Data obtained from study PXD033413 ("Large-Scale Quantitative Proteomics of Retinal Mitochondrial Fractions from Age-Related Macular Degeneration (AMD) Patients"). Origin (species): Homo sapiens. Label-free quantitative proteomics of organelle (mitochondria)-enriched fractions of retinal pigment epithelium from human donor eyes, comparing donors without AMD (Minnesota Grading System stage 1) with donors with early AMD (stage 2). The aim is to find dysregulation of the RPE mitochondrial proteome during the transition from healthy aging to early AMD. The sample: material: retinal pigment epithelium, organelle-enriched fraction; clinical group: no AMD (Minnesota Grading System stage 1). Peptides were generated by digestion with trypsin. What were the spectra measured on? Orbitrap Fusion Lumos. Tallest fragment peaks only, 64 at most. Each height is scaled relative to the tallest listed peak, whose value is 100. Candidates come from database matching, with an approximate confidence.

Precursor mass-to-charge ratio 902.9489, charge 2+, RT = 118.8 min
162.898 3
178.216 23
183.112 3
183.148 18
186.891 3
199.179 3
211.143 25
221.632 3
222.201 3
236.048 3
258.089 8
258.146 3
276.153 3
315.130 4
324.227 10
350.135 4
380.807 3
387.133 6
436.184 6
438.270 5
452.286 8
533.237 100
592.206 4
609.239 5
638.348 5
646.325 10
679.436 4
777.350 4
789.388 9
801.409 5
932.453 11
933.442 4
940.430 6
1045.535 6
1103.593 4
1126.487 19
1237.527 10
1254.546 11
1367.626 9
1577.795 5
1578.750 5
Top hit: GAVPLIQGEYMIPC(cam)EK
ID confidence: 99%
Modifications: carbamidomethylation on C14; Formula: C80H129N19O24S2; Explained intensity: 74%; Bonds covered: 10 of 15; Species: Homo sapiens; Order taken from the database: G1-V3, P4-L5, G8-E9, E15-K16
Ion assignments: 276.153 is y2, 436.184 is y3, 533.237 is y4, 646.325 is y5, 777.350 is y6, 940.430 is y7, 1126.487 is y9, 1254.546 is y10, 1367.626 is y11, 789.388 is y13^2+, 438.270 is b5, 258.146 is y2-18, 1237.527 is y10-17, 183.148 is internal PL-28, 211.143 is internal PL, 258.089 is internal PC(cam), 315.130 is internal QGE, 324.227 is internal PLI, 350.135 is internal GEY, 387.133 is internal PC(cam)E, 452.286 is internal PLIQ, 638.348 is internal PLIQGE